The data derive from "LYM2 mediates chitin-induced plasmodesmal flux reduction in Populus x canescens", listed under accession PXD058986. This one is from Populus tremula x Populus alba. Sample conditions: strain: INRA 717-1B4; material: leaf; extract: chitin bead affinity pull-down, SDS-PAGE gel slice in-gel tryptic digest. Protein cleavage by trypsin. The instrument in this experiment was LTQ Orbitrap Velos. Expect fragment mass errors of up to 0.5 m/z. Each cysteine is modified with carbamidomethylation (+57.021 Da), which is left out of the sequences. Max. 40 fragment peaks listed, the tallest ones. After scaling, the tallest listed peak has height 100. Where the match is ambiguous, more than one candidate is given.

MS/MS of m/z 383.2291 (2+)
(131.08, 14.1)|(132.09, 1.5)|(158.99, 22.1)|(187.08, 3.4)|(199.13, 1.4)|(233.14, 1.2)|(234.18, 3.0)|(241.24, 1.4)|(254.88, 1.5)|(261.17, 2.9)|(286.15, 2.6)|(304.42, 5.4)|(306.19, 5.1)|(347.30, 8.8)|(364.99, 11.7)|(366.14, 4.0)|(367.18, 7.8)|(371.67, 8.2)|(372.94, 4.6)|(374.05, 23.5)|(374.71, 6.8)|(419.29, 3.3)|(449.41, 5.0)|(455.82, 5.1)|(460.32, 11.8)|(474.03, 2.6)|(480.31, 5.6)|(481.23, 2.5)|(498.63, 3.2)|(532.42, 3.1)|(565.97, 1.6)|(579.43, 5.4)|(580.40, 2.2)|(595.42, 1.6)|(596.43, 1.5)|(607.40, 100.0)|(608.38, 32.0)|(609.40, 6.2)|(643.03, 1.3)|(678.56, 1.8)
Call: SAFLLSK
Estimated probability: 0.99
Modified residues: none | Formula: C36H60N8O10 | Theoretical neutral mass: 764.4432 Da | Mass error: +0.5 ppm | Cleavages seen: 4 of 6 | Measured neutral mass: 764.444 Da
Peaks accounted for: 131.08 a_2, 158.99 b_2, 234.18 y_2, 304.42 y_5^2, 306.19 b_3, 347.30 y_3, 374.05 parent-18^2, 419.29 b_4, 460.32 y_4, 532.42 b_5, 607.40 y_5, 608.38 y_5 iso1